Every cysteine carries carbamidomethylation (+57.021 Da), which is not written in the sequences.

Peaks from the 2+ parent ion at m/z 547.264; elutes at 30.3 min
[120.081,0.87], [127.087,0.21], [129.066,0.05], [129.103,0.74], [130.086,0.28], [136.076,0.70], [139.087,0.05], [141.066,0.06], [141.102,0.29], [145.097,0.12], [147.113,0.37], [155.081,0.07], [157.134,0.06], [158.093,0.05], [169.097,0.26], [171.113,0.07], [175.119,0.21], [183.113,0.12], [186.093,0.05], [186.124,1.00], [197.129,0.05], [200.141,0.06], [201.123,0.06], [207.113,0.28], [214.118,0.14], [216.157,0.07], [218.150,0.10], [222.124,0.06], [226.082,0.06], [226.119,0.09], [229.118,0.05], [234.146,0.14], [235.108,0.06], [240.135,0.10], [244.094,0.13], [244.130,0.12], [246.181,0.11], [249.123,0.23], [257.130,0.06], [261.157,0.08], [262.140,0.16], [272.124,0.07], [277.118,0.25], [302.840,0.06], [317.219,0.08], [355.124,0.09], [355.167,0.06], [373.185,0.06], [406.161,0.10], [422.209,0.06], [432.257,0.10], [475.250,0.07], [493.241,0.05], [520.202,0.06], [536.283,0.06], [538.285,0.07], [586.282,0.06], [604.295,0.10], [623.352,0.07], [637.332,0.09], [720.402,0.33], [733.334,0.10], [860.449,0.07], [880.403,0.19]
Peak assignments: 147.11 = y1; 262.14 = y2; 475.25 = y4; 604.30 = y5; 733.33 = y6; 880.40 = y7; 214.12 = b2; 129.10 = y1-H2O; 130.09 = y1-NH3; 244.13 = y2-H2O; 586.28 = y5-H2O; 186.12 = a2; 406.16 = internal FEE; 520.20 = internal FEEN; 120.08 = immonium F
Call: NVFEENVDK 99%
PTMs: none
Intensity explained: 43%
Cleavages seen: 6 of 8
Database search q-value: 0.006
From protein: Phage protein (PMI3477, B4F2P4)
Position in protein: 47-55
Neutral mass: 1092.513 Da
Residues whose order the peaks leave open: N1-V2, N6-V7

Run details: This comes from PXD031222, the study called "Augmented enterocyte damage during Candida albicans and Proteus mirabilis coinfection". The study's record names Candida albicans and Proteus mirabilis HI4320. Digestion was done with trypsin. Instrument: Q Exactive HF.